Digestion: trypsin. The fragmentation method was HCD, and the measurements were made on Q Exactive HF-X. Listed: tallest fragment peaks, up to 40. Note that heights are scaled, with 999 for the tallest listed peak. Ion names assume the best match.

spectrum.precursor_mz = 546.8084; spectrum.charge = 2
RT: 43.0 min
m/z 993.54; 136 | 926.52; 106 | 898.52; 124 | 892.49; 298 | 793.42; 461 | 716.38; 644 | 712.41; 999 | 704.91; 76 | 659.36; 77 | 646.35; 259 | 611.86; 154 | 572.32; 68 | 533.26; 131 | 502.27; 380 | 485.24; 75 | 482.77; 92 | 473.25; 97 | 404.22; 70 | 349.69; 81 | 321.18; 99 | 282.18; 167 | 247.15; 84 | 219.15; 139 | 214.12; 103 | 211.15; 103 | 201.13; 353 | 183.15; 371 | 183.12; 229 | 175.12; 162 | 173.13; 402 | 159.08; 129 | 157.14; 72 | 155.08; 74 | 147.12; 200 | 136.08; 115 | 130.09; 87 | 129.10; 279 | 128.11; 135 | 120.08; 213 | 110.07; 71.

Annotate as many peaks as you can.
- y1, 147.12
- y3, 404.22
- y4, 533.26
- y5, 646.35
- y6, 793.42
- y7, 892.49
- y8, 993.54
- b2, 201.13
- y1-H2O, 129.10
- y1-NH3, 130.09
- b2-H2O, 183.12
- b3-H2O, 282.18
- a2, 173.13
- imm F, 120.08

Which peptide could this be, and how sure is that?
VTVFIEQEK [0.99]
Another precursor seems to contribute: RTGASVSGPIPLPTER (3+), giving y1 175.12, b5 473.25, y4 502.27, b6 572.32, b7 659.36, y6 712.41, b8 716.38, b10 926.52